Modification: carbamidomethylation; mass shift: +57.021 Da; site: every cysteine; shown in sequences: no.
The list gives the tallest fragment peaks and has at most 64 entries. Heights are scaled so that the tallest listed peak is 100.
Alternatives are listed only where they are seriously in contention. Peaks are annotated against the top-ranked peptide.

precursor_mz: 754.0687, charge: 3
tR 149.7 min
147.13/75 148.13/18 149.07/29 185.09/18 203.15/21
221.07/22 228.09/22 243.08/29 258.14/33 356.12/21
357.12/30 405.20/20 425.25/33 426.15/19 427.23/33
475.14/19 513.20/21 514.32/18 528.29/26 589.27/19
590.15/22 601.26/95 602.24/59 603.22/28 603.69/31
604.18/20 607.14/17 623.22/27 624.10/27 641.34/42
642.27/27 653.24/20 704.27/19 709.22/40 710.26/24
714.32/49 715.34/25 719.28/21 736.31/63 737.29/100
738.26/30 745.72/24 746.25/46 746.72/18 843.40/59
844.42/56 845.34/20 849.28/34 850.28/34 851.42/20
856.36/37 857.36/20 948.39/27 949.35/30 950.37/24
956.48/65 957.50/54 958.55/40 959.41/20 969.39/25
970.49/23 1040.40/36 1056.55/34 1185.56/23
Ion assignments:
y3	405.20
y3(2+)	203.15
y5	601.26
y6	714.32
y7	843.40
y8	956.48
y9(2+)	528.29
b5	589.27
b6	736.31
b7	849.28
b8	948.39
b10(2+)	603.69
b11(2+)	653.24
b12(2+)	709.22
b2-H2O	243.08
b6-NH3	719.28
y6 M+1	715.34
Ranked matches: {"IM(+15.99)QEAFLVQEVIELPVTER": "99%"}
Chemical formula: C101H166N24O32S
Calculated monoisotopic mass: 2259.1821 Da
Precursor error: +1.0 ppm
Precursor neutral mass: 2259.184 Da

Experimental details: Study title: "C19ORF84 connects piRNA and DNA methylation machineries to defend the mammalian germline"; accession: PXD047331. Organism: Mus musculus. Proteolysis was carried out with trypsin. MS/MS on Orbitrap Fusion Lumos, fragmentation by HCD. Low-resolution MS/MS; allow 0.5 m/z on fragment masses.